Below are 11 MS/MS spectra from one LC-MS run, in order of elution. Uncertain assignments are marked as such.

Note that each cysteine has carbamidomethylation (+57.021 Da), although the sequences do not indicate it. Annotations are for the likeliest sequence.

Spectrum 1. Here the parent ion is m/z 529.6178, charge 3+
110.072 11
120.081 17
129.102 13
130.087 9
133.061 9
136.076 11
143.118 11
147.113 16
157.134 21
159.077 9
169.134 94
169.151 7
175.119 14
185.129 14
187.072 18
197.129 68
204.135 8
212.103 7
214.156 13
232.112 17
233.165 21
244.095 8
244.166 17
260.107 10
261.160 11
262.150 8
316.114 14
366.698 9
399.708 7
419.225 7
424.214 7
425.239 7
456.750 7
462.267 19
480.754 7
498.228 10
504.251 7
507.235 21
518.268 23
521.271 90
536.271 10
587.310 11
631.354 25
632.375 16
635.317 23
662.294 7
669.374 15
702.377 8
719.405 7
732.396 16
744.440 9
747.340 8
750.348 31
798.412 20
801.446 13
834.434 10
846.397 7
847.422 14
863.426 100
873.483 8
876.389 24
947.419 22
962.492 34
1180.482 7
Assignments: 175.119 [y1 +R], 536.271 [y4 +HSH], 732.396 [y6 +PV], 366.698 [y6++], 847.422 [y7 +D], 424.214 [y7++], 480.754 [y8++ +I], 587.310 [y11++ +GGV], 518.268 [y4-H2O], 214.156 [a2], 110.072 [imm. H]
Possible sequences:
  QIATGGVIDPVHSHR, 0.85

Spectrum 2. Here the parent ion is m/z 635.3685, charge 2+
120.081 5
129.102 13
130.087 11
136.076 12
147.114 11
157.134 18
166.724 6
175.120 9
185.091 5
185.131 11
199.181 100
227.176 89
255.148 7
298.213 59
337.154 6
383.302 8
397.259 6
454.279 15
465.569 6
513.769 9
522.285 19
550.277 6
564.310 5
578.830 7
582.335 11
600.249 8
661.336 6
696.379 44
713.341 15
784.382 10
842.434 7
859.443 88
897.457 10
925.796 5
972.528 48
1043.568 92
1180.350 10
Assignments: 147.114 [y1 +K], 397.259 [y3 +HI], 454.279 [y4 +G], 582.335 [y5 +Q], 696.379 [y6 +N], 859.443 [y7 +Y], 972.528 [y8 +L], 1043.568 [y9 +A], 522.285 [y9++], 578.830 [y10++ +L], 227.176 [b2 +LL], 298.213 [b3 +A], 129.102 [y1-H2O], 130.087 [y1-NH3], 513.769 [y9-NH3++], 199.181 [a2], 157.134 [int(LA-CO)], 185.131 [int(LA)], 136.076 [imm. Y]
Possible sequences:
  LLALYNQGHIK, 0.99

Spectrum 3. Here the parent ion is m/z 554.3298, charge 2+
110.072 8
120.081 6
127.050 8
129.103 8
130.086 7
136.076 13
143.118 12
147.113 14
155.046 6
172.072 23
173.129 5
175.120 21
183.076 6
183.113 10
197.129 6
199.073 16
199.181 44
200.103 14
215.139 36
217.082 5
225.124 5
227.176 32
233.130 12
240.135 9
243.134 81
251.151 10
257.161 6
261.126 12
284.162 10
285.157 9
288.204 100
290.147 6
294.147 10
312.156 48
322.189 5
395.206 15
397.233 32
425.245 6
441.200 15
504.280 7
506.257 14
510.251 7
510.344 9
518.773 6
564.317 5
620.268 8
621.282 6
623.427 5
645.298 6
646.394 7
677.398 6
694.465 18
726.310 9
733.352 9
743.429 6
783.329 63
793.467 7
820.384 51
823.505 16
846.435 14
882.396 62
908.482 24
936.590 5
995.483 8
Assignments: 147.113 [y1 +K], 510.344 [y4 +HII], 623.427 [y5 +I], 694.465 [y6 +A], 823.505 [y7 +E], 936.590 [y8 +L], 172.072 [b2 +GN], 285.157 [b3 +L], 129.103 [y1-H2O], 130.086 [y1-NH3], 155.046 [b2-NH3], 257.161 [a3], 110.072 [imm. H]
Possible sequences:
  GNLEAIHIIK, 0.90

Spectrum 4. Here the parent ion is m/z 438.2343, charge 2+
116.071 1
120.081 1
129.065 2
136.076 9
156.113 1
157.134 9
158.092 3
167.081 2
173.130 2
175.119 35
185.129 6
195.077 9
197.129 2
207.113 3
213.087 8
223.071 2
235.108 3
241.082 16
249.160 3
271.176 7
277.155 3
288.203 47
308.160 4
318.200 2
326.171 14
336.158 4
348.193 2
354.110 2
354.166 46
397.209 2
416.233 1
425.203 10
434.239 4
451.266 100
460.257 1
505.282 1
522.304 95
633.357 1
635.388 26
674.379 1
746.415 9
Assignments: 175.119 [y1 +R], 288.203 [y2 +L], 451.266 [y3 +Y], 522.304 [y4 +A], 635.388 [y5 +L], 318.200 [y5++], 746.415 [y6 +E[Dehydrated]], 241.082 [b2 +EE[Dehydrated]], 354.166 [b3 +L], 425.203 [b4 +A], 158.092 [y1-NH3], 271.176 [y2-NH3], 434.239 [y3-NH3], 505.282 [y4-NH3], 223.071 [b2-H2O], 336.158 [b3-H2O], 213.087 [a2], 326.171 [a3], 397.209 [a4], 157.134 [int(LA-CO)], 185.129 [int(LA)], 207.113 [int(AY-CO)], 235.108 [int(AY)], 249.160 [int(YL-CO)], 277.155 [int(YL)], 348.193 [int(LAY)], 136.076 [imm. Y]
Possible sequences:
  EE[Dehydrated]LAYLR, 0.60
  E[Dehydrated]ELAYLR, 0.30
The fragments leave the site open.

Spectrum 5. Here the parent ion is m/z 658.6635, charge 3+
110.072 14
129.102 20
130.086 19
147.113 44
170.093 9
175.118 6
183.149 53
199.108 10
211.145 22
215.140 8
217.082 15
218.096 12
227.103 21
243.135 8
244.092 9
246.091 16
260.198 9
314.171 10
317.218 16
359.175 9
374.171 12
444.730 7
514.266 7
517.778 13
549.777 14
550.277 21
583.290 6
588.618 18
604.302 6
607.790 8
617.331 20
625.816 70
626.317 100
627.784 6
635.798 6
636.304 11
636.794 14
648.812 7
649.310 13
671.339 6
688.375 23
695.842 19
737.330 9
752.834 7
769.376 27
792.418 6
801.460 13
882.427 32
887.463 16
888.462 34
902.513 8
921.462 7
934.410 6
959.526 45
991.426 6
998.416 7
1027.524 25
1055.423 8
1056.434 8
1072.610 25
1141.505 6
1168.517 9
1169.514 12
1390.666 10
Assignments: 147.113 [y1 +K], 260.198 [y2 +L], 1027.524 [y8], 514.266 [y8++], 1390.666 [y11 +PEH], 695.842 [y11++], 769.376 [y12++ +F], 882.427 [y14++ +PE], 588.618 [y14+++], 626.317 [y15+++ +L], 211.145 [b2 +PL], 129.102 [y1-H2O], 130.086 [y1-NH3], 183.149 [a2], 374.171 [int(PEF)], 737.330 [int(PEFPEH)], 110.072 [imm. H]
Possible sequences:
  PLPEFPEHPFQEEHLK, 0.90

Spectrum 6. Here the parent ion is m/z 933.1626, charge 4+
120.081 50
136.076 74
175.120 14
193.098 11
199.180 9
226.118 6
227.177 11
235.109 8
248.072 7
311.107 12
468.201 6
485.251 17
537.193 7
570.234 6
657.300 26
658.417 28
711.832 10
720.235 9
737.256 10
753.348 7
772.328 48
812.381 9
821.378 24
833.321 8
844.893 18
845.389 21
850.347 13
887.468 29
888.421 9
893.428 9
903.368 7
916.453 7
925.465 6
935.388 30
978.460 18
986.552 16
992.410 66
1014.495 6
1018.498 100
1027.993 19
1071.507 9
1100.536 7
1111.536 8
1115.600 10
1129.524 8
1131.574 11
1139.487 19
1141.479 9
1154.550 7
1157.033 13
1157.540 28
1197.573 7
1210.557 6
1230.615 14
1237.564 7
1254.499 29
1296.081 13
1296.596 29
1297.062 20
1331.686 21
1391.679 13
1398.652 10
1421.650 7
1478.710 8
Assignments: none made
Possible sequences: not identified

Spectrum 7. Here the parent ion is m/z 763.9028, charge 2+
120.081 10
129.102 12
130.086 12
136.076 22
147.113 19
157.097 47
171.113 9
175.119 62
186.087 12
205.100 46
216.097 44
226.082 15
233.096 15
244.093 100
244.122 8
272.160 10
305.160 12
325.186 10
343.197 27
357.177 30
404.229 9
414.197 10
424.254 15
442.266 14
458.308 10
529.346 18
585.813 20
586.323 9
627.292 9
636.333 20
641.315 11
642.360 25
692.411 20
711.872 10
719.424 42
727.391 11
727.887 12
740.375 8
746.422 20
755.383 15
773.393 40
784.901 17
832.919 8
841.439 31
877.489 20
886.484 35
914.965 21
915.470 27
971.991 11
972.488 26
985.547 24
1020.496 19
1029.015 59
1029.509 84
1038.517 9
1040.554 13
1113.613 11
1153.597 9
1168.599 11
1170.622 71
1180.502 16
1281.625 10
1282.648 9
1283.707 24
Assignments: 147.113 [y1 +K], 636.333 [y5], 773.393 [y6 +H], 886.484 [y7 +L], 985.547 [y8 +V], 1113.613 [y9 +Q], 1170.622 [y10 +G], 585.813 [y10++], 1283.707 [y11 +I], 642.360 [y11++], 244.093 [b2 +NE], 357.177 [b3 +I], 414.197 [b4 +G], 641.315 [b6 +QV], 1281.625 [b11], 129.102 [y1-H2O], 130.086 [y1-NH3], 343.197 [y3-NH3], 1153.597 [y10-NH3], 226.082 [b2-H2O], 216.097 [a2], 755.383 [parent-NH3++], 171.113 [int(IG)], 186.087 [int(GQ)], 120.081 [imm. F]
Possible sequences:
  NEIGQVLHFENVK, 0.99

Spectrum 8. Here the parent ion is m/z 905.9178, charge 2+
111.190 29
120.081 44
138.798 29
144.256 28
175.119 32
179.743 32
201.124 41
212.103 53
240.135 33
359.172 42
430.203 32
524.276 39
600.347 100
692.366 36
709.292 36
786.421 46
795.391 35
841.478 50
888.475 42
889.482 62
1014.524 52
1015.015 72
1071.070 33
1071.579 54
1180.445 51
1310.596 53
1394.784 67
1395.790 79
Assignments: 524.276 [y4], 795.391 [y7 +VGD], 1310.596 [y11], 212.103 [b2 +PN], 359.172 [b3 +F], 430.203 [b4 +A], 120.081 [imm. F]
Possible sequences:
  PNFAAAWEEVGDTFEK, 0.90

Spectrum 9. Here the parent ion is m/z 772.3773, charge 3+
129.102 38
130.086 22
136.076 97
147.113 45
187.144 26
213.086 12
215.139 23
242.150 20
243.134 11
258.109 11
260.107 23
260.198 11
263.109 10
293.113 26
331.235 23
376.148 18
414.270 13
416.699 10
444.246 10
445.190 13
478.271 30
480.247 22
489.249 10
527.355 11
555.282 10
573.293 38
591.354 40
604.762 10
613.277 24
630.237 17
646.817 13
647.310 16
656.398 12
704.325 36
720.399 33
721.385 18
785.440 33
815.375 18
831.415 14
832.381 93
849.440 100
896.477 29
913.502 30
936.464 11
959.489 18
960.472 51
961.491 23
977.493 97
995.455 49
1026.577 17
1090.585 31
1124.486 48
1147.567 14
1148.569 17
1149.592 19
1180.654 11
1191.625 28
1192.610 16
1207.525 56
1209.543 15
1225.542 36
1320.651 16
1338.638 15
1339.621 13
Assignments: 147.113 [y1 +K], 260.198 [y2 +L], 331.235 [y3 +A], 478.271 [y4 +M[Oxidation]], 591.354 [y5 +L], 720.399 [y6 +E], 849.440 [y7 +E], 977.493 [y8 +Q], 489.249 [y8++], 1090.585 [y9 +L], 1191.625 [y10 +T], 1320.651 [y11 +E], 444.246 [b4], 573.293 [b5 +E], 704.325 [b6 +M], 832.381 [b7 +Q], 416.699 [b7++], 995.455 [b8 +Y], 1124.486 [b9 +E], 1225.542 [b10 +T], 613.277 [b10++], 1338.638 [b11 +L], 129.102 [y1-H2O], 130.086 [y1-NH3], 414.270 [y4-CH4SO], 527.355 [y5-CH4SO], 656.398 [y6-CH4SO], 785.440 [y7-CH4SO], 831.415 [y7-H2O], 913.502 [y8-CH4SO], 959.489 [y8-H2O], 960.472 [y8-NH3], 480.247 [y8-H2O++], 555.282 [b5-H2O], 815.375 [b7-NH3], 1207.525 [b10-H2O], 604.762 [b10-NH3++], 187.144 [int(TL-CO)], 215.139 [int(TL)], 242.150 [int(LQ)], 243.134 [int(LE)], 258.109 [int(QE)], 260.107 [int(MQ)], 293.113 [int(YE)], 136.076 [imm. Y]
Possible sequences:
  KSDLEMQYETLQEELM[Oxidation]ALK, 0.99

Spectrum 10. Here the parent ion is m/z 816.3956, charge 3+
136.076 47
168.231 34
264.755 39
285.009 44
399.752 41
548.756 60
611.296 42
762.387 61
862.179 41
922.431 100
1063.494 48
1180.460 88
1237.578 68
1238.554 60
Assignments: 762.387 [y7], 922.431 [y8 +C], 1237.578 [y11 +SEV]
Possible sequences:
  M[Oxidation]TTLFCINVLSEVCGQDITTK with an M+1 precursor, 0.60

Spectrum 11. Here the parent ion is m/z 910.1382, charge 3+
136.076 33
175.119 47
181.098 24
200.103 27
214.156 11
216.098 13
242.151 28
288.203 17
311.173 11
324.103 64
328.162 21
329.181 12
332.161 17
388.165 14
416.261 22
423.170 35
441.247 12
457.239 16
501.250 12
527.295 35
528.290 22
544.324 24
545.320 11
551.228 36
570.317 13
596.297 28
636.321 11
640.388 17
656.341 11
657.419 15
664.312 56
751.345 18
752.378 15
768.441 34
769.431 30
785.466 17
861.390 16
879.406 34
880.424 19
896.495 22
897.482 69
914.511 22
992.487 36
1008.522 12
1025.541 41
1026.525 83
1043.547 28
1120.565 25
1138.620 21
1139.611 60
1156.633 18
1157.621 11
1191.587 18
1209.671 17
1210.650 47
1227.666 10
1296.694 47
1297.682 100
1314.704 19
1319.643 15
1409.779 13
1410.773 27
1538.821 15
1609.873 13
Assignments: none made
Possible sequences: not identified

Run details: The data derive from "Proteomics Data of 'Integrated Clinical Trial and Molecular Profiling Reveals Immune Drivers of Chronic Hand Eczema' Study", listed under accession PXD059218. Taxonomy: Homo sapiens. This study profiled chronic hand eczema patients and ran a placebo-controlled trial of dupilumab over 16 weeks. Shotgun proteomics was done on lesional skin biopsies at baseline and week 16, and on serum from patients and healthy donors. Recorded for this sample: material: skin. Proteins were cut into peptides with trypsin. Instrument: Orbitrap Exploris 480 (fragmentation by HCD).